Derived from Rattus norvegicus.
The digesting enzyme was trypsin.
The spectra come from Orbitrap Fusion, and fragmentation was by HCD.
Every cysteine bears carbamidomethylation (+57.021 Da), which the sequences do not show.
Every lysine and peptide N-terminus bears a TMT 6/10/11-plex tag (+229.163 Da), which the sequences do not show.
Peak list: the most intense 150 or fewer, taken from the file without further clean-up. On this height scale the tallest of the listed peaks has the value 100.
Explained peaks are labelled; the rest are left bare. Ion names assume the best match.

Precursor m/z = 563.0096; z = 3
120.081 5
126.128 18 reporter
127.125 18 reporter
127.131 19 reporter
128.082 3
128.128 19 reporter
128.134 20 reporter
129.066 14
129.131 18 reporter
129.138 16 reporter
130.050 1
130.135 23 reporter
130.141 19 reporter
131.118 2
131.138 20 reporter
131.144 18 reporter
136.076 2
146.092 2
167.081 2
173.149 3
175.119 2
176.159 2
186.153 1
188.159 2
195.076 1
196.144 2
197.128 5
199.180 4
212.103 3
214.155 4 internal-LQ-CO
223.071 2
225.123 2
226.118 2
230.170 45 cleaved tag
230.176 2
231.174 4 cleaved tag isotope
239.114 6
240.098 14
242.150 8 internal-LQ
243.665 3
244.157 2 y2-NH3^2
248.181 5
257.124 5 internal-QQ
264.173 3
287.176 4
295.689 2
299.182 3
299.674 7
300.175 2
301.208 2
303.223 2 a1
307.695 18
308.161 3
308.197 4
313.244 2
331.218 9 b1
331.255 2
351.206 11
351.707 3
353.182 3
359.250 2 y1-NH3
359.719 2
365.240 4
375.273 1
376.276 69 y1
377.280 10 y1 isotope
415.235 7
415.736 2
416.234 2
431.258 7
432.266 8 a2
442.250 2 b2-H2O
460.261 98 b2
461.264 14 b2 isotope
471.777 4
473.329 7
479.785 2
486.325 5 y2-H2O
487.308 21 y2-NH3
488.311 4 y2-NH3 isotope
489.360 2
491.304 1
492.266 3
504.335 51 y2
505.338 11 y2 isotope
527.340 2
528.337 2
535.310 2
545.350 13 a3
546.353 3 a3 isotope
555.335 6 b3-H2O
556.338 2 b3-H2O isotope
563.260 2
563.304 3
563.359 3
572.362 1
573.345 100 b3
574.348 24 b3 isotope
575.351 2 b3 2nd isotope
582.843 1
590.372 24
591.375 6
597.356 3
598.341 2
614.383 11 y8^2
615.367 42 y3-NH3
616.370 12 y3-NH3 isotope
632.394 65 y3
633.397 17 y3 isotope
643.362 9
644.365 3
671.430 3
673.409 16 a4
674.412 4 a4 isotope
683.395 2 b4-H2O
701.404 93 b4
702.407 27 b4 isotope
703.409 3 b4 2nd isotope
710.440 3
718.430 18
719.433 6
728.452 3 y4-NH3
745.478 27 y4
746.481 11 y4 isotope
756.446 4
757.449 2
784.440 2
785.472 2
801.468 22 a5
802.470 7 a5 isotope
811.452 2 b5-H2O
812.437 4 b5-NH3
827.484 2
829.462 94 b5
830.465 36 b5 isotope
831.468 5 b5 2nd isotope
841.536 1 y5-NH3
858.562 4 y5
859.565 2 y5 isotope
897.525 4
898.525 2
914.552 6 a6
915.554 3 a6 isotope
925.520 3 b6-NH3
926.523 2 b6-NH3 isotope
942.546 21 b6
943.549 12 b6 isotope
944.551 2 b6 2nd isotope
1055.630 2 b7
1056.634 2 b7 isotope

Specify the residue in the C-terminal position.
Lysine, symbol K.

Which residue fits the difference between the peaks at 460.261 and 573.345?
The spacing comes out at 113.084. That corresponds to leucine or isoleucine (L/I), residue mass 113.084.

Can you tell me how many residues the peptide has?
It has 10 residues.

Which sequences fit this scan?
{"TELQQLIQQK": 0.99}

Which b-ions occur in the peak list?
b1, b2, b3, b4, b5, b6 and b7.

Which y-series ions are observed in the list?
y1, y2, y3, y4, y5 and y8.

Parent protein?
Phosphoinositide 3-kinase regulatory subunit 4 (Pik3r4, P0C0R5), residues 942 to 951.